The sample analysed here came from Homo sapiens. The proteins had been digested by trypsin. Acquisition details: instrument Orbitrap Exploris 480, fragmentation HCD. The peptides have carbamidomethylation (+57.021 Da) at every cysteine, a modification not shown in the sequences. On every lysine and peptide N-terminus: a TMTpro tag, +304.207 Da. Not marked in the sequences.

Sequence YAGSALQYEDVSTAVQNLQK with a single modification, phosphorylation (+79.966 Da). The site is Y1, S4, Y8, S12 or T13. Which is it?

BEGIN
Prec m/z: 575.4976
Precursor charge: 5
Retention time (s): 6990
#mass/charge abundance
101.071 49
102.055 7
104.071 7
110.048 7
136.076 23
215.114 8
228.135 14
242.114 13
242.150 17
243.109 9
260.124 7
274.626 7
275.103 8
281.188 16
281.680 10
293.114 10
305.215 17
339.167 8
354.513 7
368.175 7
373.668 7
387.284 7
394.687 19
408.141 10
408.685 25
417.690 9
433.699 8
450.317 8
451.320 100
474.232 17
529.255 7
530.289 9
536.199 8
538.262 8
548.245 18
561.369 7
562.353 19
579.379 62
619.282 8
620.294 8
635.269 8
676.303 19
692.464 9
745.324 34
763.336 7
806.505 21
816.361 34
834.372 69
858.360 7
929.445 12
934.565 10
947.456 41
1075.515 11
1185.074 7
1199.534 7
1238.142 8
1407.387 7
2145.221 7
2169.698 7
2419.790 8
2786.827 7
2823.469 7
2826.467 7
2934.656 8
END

With the modification on Y1 there is a fit to b1 at 548.245, b2 at 619.282 and b3 at 676.303; with it on S4 there is not. What is seen for b3 at 676.303, b5 at 834.372 and b6 at 947.456 fits Y1 and does not fit Y8. The signal assigned to b3 at 676.303, b5 at 834.372 and b6 at 947.456 is compatible with Y1 and not with S12. Y1 is the site: Y(ph)AGSALQYEDVSTAVQNLQK.

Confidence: confident, 99%
Assignments: imm Q (101.071) | imm E (102.055) | imm Y (136.076) | int(QN-CO) (215.114) | int(VQ) (228.135) | int(STA-H2O) (242.114) | int(LQ) (242.150) | int(QN) (243.109) | int(STA) (260.124) | int(YE-H2O) (275.103) | y2-NH3++ (281.680) | int(YE) (293.114) | intact tag (305.215) | int(YED) (408.141) | y1 (451.320) | int(QYED) (536.199) | b1 (548.245) | y2-H2O (561.369) | y2-NH3 (562.353) | y2 (579.379) | b2 (619.282) | b3 (676.303) | y3 (692.464) | b4-H2O (745.324) | b4 (763.336) | y4 (806.505) | b5-H2O (816.361) | b5 (834.372) | b6-H2O (929.445) | y5 (934.565) | b6 (947.456) | b7 (1075.515)